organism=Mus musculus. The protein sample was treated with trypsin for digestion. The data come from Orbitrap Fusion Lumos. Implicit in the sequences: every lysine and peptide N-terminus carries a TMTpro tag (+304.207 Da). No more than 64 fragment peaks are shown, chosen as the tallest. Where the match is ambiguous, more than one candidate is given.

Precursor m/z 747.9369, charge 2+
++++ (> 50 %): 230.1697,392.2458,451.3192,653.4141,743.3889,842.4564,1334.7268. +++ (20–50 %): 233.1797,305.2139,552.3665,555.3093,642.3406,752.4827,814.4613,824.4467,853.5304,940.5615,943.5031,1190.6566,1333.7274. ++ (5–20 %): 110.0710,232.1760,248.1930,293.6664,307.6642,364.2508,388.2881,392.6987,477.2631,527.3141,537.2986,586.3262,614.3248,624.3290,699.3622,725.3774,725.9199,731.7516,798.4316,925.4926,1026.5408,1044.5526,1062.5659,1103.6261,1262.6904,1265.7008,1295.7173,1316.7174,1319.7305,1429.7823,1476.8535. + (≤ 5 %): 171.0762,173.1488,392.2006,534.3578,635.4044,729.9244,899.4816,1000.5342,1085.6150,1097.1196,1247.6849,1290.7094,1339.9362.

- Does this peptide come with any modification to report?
  None to report.

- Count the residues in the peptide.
  Peptide length = 8 residues.

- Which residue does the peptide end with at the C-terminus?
  K (lysine).

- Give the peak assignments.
  y1 +K = 451.3192 | y2 +T = 552.3665 | y3 +T = 653.4141 | y4 +V = 752.4827 | y5 +T = 853.5304 | y6 +S = 940.5615 | y7 +Y = 1103.6261 | b1 +S = 392.2458 | b2 +Y = 555.3093 | b3 +S = 642.3406 | b4 +T = 743.3889 | b5 +V = 842.4564 | b6 +T = 943.5031 | b7 +T = 1044.5526 | y2-H2O = 534.3578 | y3-H2O = 635.4044 | y7-H2O = 1085.6150 | b2-H2O = 537.2986 | b3-H2O = 624.3290 | b4-H2O = 725.3774 | b5-H2O = 824.4467 | b6-H2O = 925.4926 | b7-H2O = 1026.5408 | a1 = 364.2508 | a2 = 527.3141 | a5 = 814.4613 | tag ion = 305.2139

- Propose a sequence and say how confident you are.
  SYSTVTTK
Confidence: confident, 99%
Competing matches: none